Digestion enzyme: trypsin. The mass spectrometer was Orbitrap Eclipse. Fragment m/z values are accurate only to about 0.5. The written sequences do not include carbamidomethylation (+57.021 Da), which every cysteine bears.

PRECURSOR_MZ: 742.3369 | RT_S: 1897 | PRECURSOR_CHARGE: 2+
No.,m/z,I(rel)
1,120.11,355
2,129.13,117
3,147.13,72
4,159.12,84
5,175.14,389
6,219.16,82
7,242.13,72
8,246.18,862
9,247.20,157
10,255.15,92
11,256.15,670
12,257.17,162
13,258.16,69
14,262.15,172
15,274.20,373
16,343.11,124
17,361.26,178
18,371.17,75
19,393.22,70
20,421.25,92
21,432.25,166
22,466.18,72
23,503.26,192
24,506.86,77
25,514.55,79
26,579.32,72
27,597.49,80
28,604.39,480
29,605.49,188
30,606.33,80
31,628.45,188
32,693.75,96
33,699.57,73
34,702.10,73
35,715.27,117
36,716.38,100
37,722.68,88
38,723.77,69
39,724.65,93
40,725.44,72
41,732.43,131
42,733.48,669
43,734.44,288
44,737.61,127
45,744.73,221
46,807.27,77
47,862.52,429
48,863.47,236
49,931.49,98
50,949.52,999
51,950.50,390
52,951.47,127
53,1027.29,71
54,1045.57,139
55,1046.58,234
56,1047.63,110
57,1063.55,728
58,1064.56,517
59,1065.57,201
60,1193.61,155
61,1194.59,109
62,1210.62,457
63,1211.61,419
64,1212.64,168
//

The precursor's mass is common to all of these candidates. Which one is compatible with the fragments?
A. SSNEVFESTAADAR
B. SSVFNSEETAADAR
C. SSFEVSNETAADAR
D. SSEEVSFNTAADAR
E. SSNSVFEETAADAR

Answer: B
Ion types: b and y; matched: 6 for A, 13 for B, 7 for C, 6 for D and 8 for E.

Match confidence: very high, 99%
Matched peaks: y3 (361.26), y4 (432.25), y5 (503.26), y6 (604.39), y8 (862.52), y9 (949.52), y10 (1063.55), y11 (1210.62), b3 (274.20), b4 (421.25), y9-H2O (931.49), y9-H2O²⁺ (466.18), y10-H2O (1045.57), y10-NH3 (1046.58), y11-NH3 (1193.61), b3-H2O (256.15), a2 (147.13), a4 (393.22), b2 or y1 (175.14), y2 or a3 (246.18), Imm-F (120.11), y6+i (605.49), y8+i (863.47), y9+i (950.50), y10-NH3+i (1047.63), y10+i (1064.56), y11-NH3+i (1194.59), y11+i (1211.61)